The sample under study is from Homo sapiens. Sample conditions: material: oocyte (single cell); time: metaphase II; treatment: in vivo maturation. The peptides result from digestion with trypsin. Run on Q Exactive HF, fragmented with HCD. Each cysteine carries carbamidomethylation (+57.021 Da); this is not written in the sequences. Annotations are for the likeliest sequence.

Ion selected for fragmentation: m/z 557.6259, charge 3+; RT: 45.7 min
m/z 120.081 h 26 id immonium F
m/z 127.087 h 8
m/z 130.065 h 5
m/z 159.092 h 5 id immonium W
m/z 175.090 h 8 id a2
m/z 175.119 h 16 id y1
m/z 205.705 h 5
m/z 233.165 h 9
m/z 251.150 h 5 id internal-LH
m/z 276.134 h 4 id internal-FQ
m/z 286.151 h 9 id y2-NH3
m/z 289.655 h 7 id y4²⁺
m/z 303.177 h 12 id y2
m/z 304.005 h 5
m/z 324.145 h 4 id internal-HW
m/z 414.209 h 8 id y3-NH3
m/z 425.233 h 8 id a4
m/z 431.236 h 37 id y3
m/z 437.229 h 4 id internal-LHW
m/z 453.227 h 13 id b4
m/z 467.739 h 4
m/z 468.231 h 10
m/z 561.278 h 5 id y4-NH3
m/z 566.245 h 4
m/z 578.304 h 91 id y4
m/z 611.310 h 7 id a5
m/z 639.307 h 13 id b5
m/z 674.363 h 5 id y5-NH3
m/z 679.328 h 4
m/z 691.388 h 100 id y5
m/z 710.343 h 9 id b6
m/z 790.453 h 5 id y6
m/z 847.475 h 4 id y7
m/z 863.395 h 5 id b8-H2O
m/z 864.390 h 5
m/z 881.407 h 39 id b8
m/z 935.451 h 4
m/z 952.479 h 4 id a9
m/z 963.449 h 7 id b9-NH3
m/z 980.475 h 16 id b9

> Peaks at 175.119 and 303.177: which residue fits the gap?
gap=128.058; residue=glutamine (Q); residue mass=128.059

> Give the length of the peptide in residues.
Its length is 14 residues.

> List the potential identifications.
AMLHWANGVLFQQR - near certain

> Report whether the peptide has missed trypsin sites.
There are none.

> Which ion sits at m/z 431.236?
m/z 431.236 represents y3, namely the last 3 residues (QQR), charge 1+.

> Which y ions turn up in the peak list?
y1, y2, y3, y4, y5, y6 and y7.

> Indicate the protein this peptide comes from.
NACHT, LRR and PYD domains-containing protein 13 (NLRP13, Q86W25), residues 248 to 261.